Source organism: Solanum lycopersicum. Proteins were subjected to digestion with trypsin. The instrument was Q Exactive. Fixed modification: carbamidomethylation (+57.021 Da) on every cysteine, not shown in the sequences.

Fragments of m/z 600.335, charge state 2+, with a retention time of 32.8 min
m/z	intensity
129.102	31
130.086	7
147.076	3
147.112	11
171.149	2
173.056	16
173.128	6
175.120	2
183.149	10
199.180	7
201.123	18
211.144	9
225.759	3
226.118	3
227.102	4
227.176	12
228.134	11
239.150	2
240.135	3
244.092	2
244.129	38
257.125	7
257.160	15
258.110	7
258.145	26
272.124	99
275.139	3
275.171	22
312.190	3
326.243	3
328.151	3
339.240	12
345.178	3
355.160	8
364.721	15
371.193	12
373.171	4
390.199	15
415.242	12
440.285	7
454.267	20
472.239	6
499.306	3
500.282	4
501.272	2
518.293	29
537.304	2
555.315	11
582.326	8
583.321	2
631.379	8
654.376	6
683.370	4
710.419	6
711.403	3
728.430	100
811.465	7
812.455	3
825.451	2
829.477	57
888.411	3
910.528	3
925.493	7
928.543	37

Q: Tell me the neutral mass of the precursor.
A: The expression (m/z − 1.00728) × 2 evaluates to 1198.655 Da.

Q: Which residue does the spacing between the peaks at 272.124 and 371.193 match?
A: A gap of 99.069 fits valine (V), residue mass 99.068.

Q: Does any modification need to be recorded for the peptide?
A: No reportable modification.

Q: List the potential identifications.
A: DGVVTPIKDQK, 99%

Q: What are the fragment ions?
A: 147.11 (y1), 275.17 (y2), 390.20 (y3), 518.29 (y4), 631.38 (y5), 728.43 (y6), 364.72 (y6^2), 829.48 (y7), 415.24 (y7^2), 928.54 (y8), 173.06 (b2), 272.12 (b3), 371.19 (b4), 472.24 (b5), 925.49 (b9), 129.10 (y1-18), 130.09 (y1-17), 257.16 (y2-18), 258.15 (y2-17), 373.17 (y3-17), 500.28 (y4-18), 501.27 (y4-17), 710.42 (y6-18), 711.40 (y6-17), 811.47 (y7-18), 812.46 (y7-17), 910.53 (y8-18), 244.13 (a3), 173.13 (internal-VT-28), 183.15 (internal-PI-28), 201.12 (internal-VT), 211.14 (internal-PI), 244.09 (internal-DQ), 312.19 (internal-TPI), 339.24 (internal-PIK), 440.29 (internal-TPIK), 454.27 (internal-PIKD), 582.33 (internal-PIKDQ)

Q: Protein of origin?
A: Cysteine protease (LOC101257785, A0A3Q7HEI9), residues 129 to 139.